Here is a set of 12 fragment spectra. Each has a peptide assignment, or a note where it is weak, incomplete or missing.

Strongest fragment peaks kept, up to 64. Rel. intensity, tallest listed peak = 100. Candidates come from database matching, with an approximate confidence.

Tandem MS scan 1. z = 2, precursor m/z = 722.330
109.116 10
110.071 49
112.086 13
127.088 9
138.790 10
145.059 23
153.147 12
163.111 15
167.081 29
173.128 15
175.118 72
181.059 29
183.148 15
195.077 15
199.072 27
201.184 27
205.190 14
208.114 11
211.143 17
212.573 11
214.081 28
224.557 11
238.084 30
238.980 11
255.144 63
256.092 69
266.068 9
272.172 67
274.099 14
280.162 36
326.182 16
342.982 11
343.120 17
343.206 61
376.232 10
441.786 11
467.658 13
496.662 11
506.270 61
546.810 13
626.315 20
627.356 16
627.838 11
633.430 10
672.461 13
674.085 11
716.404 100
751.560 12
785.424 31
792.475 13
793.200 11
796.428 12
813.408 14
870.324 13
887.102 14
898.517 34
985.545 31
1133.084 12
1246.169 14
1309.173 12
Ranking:
  [Acetyl]-SSGSSLS[Phospho]PLYAPR, 99%
Chemical formula: C59H95N16O24P
Assignments:
immonium R-17	112.086
internal SG	145.059
y1	175.118
internal PL-28	183.148
b2-18	199.072
internal PL	211.143
y2-17	255.144
b3-18	256.092
y2	272.172
b3	274.099
y3-17	326.182
b4-18	343.120
y3	343.206
y4	506.270
y6	716.404
y7-98	785.424
y8-98	898.517
y9-98	985.545

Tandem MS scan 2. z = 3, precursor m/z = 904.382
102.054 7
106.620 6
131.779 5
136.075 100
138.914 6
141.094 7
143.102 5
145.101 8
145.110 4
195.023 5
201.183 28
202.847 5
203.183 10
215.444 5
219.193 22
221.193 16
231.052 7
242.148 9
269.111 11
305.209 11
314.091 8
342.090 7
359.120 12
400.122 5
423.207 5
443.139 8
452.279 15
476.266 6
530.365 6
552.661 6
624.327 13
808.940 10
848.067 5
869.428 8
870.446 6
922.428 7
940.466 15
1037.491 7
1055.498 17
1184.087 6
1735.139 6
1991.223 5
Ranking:
  [iTRAQ8plex]-FGDGSTADEDDADNGSLQDDLYS, 90%
Chemical formula: C104[13C]7H163N28[15N]O50
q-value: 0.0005
Assignments:
immonium E	102.054
immonium Y	136.075
internal LQ	242.148
y2	269.111
tag ion	305.209
internal QDD	359.120
b1	452.279
b3	624.327
b6	869.428
b7	940.466
b8	1055.498

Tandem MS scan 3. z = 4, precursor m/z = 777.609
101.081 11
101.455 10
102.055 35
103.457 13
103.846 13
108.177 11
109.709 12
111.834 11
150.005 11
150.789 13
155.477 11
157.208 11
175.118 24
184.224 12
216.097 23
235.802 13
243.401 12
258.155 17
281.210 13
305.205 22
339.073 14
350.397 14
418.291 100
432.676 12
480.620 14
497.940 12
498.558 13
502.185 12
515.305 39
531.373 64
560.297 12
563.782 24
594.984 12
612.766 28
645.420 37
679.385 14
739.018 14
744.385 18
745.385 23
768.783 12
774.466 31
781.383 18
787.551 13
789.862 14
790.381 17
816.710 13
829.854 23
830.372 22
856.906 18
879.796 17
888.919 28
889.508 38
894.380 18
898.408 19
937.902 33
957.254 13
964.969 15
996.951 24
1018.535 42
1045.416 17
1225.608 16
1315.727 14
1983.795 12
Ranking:
  [iTRAQ8plex]-ILNEDESQSESM[Oxidation]SITGESPGT[Phospho]PSRR, 60%
  [iTRAQ8plex]-ILNEDESQSESM[Oxidation]SITGES[Phospho]PGTPSRR, 30%
  [iTRAQ8plex]-ILNEDESQSESM[Oxidation]SIT[Phospho]GESPGTPSRR, 5%
Localization is not certain.
Assignments, taking the likeliest candidate:
immonium E	102.055
y1	175.118
internal SQ	216.097
y4^2	258.155
b1	418.291
y4	515.305
b2	531.373
y11-98^2	563.782
y11^2	612.766
b3	645.420
b4	774.466
y15^2	829.854
y17-98^2	888.919
b5	889.508
y16^2	894.380
y17^2	937.902
b6	1018.535

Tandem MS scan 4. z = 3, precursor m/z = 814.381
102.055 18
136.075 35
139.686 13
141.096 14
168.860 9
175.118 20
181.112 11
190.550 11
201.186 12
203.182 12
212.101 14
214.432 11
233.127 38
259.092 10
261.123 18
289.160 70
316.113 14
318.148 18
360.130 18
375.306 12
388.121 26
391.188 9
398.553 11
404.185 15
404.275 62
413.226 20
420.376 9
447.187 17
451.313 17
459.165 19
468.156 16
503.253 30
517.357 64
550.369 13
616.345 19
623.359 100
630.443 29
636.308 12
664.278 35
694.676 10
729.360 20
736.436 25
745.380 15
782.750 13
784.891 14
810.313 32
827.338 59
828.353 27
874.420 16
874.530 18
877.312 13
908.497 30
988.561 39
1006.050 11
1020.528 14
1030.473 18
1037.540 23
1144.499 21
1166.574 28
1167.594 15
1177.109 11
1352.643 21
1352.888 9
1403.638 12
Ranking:
  [iTRAQ8plex]-VLIEDNPNNSS[Phospho]EEIVDNR, 60%
  [iTRAQ8plex]-VLIEDNPNNS[Phospho]SEEIVDNR, 30%
Localization is not certain.
Assignments, taking the likeliest candidate:
immonium E	102.055
y1	175.118
y2	289.160
y3	404.185
b1	404.275
y4	503.253
b2	517.357
y5	616.345
b3	630.443
y6	745.380
y7	874.420
b6	988.561
y9-98	1030.473
y10-98	1144.499

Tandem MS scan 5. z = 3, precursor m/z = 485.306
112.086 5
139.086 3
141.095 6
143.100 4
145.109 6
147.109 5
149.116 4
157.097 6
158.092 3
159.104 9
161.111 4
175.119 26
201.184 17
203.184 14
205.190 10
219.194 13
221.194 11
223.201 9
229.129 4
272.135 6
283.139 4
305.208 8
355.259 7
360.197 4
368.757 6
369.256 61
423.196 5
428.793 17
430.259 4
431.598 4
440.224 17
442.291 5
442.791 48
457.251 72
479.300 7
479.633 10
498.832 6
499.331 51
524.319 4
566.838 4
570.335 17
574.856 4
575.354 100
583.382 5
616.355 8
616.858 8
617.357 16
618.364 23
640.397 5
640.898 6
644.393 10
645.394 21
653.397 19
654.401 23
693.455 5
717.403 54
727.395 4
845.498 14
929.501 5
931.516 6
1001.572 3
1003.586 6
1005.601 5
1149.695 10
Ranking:
  [iTRAQ8plex]-K[iTRAQ8plex]FLPANR, 99%
Chemical formula: C53[13C]14H112N18[15N]2O15
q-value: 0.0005
Assignments:
immonium R-17	112.086
y1-17	158.092
y1	175.119
y4^2	229.129
y2-17	272.135
internal PAN	283.139
y3	360.197
b1^2	369.256
y4-17	440.224
b2^2	442.791
y4	457.251
precursor-18^3	479.300
precursor-17^3	479.633
b3^2	499.331
y5	570.335
b5^2	583.382
b6^2	640.397
b6^2 iso1	640.898
y6	717.403

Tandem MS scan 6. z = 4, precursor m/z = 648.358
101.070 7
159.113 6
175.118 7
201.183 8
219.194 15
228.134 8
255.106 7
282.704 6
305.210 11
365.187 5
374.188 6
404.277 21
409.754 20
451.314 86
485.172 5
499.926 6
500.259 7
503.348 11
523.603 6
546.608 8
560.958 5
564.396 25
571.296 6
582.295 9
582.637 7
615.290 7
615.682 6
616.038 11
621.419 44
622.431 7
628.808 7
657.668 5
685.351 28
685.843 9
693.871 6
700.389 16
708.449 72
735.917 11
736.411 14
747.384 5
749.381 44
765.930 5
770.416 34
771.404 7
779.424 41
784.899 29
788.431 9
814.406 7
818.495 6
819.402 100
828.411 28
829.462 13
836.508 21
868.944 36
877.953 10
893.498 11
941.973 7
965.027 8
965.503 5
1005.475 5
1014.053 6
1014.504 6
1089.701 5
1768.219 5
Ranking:
  [iTRAQ8plex]-VVS[Phospho]ESVRDLQASVQSGLK[iTRAQ8plex], 60%
  [iTRAQ8plex]-VVSES[Phospho]VRDLQASVQSGLK[iTRAQ8plex], 35%
Localization is not certain.
Assignments, taking the likeliest candidate:
immonium Q	101.070
internal VQ	228.134
y2^2	282.704
tag ion	305.210
b1	404.277
y5-18^2	409.754
y1	451.314
b2	503.348
y2	564.396
b7^2	571.296
y3	621.419
b8^2	628.808
b9^2	685.351
b10-98^2	700.389
y4	708.449
b11-98^2	735.917
b10^2	749.381
b12-98^2	779.424
b11^2	784.899
b5-98	788.431
y5-18	818.495
b12-18^2	819.402
b12^2	828.411
y5	836.508
b13-18^2	868.944
b13^2	877.953
b14^2	941.973
b16-98^2	965.027
b16-17^2	1005.475

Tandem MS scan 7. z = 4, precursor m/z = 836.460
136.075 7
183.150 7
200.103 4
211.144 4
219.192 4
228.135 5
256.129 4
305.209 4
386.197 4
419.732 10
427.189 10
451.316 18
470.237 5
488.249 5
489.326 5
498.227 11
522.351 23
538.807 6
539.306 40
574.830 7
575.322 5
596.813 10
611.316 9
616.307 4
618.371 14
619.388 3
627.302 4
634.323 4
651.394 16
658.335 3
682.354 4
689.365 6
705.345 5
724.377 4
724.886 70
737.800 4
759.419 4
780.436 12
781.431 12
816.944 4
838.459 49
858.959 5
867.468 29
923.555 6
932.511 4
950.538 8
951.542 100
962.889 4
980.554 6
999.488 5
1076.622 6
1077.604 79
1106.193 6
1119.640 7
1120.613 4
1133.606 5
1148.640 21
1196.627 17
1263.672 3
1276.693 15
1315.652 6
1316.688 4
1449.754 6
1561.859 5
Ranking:
  [iTRAQ8plex]-ALEYGLPASGNAIATFSVQAPISEEAK[iTRAQ8plex], 99%
Chemical formula: C136[13C]14H240N36[15N]2O47
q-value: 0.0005
Assignments:
immonium Y	136.075
internal LP-28	183.150
internal QA	200.103
internal LP	211.144
internal VQ	228.135
internal PAS	256.129
tag ion	305.209
internal PASGN	427.189
y1	451.316
b2	489.326
internal PASGNA	498.227
y2	522.351
y7^2	539.306
y8^2	574.830
b3	618.371
y3	651.394
y4	780.436
b4	781.431
b5	838.459
y5	867.468
b6	951.542
y6	980.554
y7	1077.604
b8	1119.640
y8	1148.640
y21^2	1196.627
b10	1263.672
y9	1276.693
b13	1561.859

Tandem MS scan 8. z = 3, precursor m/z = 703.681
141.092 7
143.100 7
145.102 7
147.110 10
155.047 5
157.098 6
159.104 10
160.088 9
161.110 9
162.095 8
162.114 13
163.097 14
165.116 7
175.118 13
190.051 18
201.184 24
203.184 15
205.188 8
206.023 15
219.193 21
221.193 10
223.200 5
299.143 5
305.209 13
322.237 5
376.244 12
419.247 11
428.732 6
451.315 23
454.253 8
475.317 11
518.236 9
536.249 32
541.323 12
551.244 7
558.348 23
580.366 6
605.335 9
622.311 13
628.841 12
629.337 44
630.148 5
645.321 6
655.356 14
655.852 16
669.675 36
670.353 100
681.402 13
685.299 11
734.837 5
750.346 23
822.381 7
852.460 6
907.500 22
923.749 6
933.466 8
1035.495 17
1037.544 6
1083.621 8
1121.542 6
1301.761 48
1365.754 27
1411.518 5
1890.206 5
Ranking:
  [iTRAQ8plex]-AVT[Phospho]PSNM[Oxidation]TPETEK[iTRAQ8plex], 85%
Chemical formula: C72[13C]14H146N21[15N]2O33PS
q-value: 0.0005
Assignments:
tag ion	305.209
b1	376.244
y1	451.315
y5^2	454.253
b2	475.317
b3-98	558.348
y2	580.366
y3	681.402
y5	907.500

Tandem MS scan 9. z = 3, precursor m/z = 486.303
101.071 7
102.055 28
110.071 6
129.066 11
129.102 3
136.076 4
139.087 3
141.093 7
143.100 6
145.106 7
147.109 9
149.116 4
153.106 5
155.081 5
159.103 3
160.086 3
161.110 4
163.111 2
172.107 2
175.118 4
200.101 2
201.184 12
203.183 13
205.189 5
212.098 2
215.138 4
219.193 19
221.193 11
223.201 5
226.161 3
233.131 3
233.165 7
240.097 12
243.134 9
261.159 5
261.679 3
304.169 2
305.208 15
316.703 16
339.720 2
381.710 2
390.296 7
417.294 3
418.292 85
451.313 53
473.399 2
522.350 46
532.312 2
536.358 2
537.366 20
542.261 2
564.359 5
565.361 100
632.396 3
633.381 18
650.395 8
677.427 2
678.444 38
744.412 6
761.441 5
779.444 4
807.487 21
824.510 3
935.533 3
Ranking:
  [iTRAQ8plex]-LFLEQAK[iTRAQ8plex], 99%
Chemical formula: C54[13C]14H113N15[15N]2O17
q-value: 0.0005
Assignments:
immonium Q	101.071
immonium E	102.055
internal QA-28	172.107
internal QA	200.101
internal LE-28	215.138
y1^2	226.161
internal FL-28	233.165
internal LE	243.134
internal FL	261.159
y2^2	261.679
tag ion	305.208
y4-17^2	381.710
a1	390.296
b1	418.292
y1	451.313
y2	522.350
a2	537.366
b2	565.361
y3-18	632.396
y3-17	633.381
b3	678.444
y4-18	761.441
y4	779.444
b4	807.487
b5	935.533

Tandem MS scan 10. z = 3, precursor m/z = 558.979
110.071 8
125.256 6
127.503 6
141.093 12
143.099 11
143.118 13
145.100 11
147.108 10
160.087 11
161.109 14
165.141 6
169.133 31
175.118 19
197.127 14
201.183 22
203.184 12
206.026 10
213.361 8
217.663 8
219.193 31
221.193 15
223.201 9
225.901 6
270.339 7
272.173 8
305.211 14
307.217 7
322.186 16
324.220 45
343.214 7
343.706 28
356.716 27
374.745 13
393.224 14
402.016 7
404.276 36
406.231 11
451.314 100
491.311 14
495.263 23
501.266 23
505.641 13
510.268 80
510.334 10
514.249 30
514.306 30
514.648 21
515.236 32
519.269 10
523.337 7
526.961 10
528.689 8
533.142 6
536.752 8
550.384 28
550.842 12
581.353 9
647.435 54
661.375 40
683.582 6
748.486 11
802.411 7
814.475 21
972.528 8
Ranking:
  [iTRAQ8plex]-VSTS[Phospho]PATPVK[iTRAQ8plex], 85%
  [iTRAQ8plex]-VST[Phospho]SPATPVK[iTRAQ8plex], 15%
Localization is not certain.
Chemical formula: C57[13C]14H124N17[15N]2O24P
Assignments, taking the likeliest candidate:
tag ion	305.211
y3^2	324.220
y4^2	374.745
b1	404.276
y1	451.314
b2	491.311
y2	550.384
y3	647.435
b4-98	661.375
y4	748.486

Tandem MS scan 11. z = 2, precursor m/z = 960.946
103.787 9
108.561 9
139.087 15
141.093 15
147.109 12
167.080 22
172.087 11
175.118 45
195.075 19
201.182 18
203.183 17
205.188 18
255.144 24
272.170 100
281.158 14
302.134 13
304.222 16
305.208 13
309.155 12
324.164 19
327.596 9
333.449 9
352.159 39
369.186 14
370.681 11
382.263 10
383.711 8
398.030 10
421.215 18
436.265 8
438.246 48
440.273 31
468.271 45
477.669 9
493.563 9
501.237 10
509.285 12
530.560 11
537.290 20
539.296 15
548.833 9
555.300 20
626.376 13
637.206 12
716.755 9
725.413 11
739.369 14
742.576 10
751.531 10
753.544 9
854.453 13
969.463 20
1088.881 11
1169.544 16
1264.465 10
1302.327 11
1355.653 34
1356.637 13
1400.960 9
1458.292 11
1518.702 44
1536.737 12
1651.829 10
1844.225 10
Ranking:
  [iTRAQ8plex]-YSVAETEAETPS[Phospho]PR, 98%
Chemical formula: C72[13C]7H126N20[15N]O32P
Assignments:
y1	175.118
y2-17	255.144
y2	272.170
internal AET	302.134
y4-98	438.246
a1	440.273
b1	468.271
b2-18	537.290
y5-98	539.296
b2	555.300
a3	626.376
b4	725.413
y7-98	739.369
b5	854.453
y9-98	969.463
y11-98	1169.544
y13-98	1355.653

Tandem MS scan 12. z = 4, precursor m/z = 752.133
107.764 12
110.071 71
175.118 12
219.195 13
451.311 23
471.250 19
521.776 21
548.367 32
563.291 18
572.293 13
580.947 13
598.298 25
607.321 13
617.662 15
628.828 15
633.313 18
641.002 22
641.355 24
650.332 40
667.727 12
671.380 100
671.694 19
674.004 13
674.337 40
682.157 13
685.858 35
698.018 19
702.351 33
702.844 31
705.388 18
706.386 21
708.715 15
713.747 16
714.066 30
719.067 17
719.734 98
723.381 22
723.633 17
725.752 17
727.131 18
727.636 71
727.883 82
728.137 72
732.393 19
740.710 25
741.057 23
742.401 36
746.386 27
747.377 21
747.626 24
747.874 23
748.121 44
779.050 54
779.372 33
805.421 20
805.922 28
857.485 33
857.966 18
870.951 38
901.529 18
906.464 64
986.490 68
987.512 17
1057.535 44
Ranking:
  [iTRAQ8plex]-RRSQTS[Phospho]LVVAEEAHAAEDPSALQR, 40%
  [iTRAQ8plex]-RRS[Phospho]QTSLVVAEEAHAAEDPSALQR, 25%
  [iTRAQ8plex]-RRSQT[Phospho]SLVVAEEAHAAEDPSALQR, 25%
Localization is not certain.
Assignments, taking the likeliest candidate:
immonium H	110.071
y1	175.118
y17^3	598.298
b7^2	607.321
y12^2	633.313
b14^3	650.332
y6	671.380
b15^3	674.004
b9^2	706.386
precursor-98^4	727.636
precursor-98^4 iso1	727.883
precursor-98^4 iso2	728.137
b17^3	740.710
precursor-18^4	747.626
precursor-17^4	747.874
precursor-17^4 iso1	748.121
b18^3	779.050
b13-98^2	857.485
b12^2	870.951
b13^2	906.464
y9	986.490
y10	1057.535

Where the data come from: The sample was taken from Phaeodactylum tricornutum. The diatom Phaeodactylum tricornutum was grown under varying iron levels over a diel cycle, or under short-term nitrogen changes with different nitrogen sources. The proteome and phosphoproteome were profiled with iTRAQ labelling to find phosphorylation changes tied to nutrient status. The digest was prepared with trypsin. Spectra were acquired on LTQ Orbitrap Velos.